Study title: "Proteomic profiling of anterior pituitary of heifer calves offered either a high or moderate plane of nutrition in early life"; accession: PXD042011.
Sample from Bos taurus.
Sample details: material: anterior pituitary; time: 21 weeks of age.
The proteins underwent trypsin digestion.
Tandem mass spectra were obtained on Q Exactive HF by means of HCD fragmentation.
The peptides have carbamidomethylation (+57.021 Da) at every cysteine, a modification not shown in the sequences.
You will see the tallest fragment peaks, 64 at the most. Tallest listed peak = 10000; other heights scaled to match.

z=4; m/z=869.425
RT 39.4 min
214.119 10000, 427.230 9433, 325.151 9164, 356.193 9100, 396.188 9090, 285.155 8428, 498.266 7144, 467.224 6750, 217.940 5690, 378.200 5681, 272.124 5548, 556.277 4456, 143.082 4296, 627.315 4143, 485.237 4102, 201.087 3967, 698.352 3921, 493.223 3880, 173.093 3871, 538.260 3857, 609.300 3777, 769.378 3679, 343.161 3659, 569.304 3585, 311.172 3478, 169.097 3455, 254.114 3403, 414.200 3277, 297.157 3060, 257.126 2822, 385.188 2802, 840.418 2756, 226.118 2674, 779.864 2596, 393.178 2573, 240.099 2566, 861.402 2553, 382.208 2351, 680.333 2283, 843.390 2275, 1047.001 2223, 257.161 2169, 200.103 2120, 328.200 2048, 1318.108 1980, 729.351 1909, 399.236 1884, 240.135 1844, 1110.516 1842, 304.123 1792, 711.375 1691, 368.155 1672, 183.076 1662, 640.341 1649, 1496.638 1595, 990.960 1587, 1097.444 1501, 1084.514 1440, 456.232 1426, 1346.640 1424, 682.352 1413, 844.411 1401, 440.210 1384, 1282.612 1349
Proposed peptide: EAAAAAAAAAAAAQQQQQQQQQQQQLNHVDGSSK - 90%
Mods: none | Intensity explained: 66% | Backbone bonds with an ion: 16 of 33 | Protein: Interferon regulatory factor 2 binding protein like (IRF2BPL, A0ABI0NYR9) | Location: 87-120 | Organism: Bos taurus | Neutral mass: 3473.671 Da
Ions assigned: int(AA) at 143.082, a2 at 173.093, b2-H2O at 183.076, int(AQ) at 200.103, b2 at 201.087, int(AAA) at 214.119, b3-H2O at 254.114, int(QQ) at 257.126, b3 at 272.124, int(AAAA) at 285.155, b4-H2O at 325.151, b4 at 343.161, int(QLN) at 356.193, y4 at 378.200, b5-H2O at 396.188, b5 at 414.200, b6-H2O at 467.224, b6 at 485.237, y5 at 493.223, int(QQQL) at 498.266, b7-H2O at 538.260, b7 at 556.277, b8-H2O at 609.300, b8 at 627.315, b9-H2O at 680.333, b9 at 698.352, y7 at 729.351, b10 at 769.378, b11 at 840.418, y8 at 843.390, y17 2+ at 990.960, y19-NH3 2+ at 1110.516, y22 2+ at 1282.612, y23 2+ at 1318.108